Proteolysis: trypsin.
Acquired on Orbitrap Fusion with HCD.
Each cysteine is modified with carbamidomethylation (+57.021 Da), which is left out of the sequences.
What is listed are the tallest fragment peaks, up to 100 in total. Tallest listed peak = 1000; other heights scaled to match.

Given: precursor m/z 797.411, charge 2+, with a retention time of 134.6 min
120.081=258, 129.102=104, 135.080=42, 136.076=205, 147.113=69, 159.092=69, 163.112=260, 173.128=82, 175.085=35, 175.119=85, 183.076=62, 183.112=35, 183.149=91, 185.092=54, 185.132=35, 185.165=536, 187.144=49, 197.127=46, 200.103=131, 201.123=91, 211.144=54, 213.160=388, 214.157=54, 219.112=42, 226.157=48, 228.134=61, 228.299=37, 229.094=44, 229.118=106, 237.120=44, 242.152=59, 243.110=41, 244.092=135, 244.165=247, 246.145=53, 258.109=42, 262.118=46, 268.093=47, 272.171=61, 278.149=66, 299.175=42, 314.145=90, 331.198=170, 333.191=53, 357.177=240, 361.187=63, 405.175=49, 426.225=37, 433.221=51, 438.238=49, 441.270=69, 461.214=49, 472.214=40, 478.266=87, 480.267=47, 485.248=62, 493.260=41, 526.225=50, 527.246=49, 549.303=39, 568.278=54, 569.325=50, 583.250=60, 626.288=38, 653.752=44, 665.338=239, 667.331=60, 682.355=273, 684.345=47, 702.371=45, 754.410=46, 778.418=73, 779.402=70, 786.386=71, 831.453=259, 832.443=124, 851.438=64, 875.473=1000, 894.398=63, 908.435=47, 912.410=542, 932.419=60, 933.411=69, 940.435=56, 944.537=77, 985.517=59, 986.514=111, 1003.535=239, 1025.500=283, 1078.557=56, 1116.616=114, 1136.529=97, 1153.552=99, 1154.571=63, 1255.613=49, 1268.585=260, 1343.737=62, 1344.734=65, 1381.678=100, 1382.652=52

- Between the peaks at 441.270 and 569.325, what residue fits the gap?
  Delta = 128.055; match: glutamine (Q) (residue mass 128.059).

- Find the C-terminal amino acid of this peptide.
  Lysine (K)

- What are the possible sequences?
  LVIDQIDN[Deamidated]GFFSPK (prob. 0.98)

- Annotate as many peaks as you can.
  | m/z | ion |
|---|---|
| 147.11 | y1+ |
| 244.17 | y2+ |
| 331.20 | y3+ |
| 478.27 | y4+ |
| 682.36 | y6+ |
| 912.41 | y8+ |
| 1025.50 | y9+ |
| 1153.55 | y10+ |
| 1268.59 | y11+ |
| 213.16 | b2+ |
| 441.27 | b4+ |
| 569.33 | b5+ |
| 129.10 | y1-H2O+ |
| 226.16 | y2-H2O+ |
| 894.40 | y8-H2O+ |
| 1136.53 | y10-NH3+ |
| 568.28 | y10-H2O++ |
| 185.17 | a2+ |
| 357.18 | internal-IDQ |
| 120.08 | immonium F |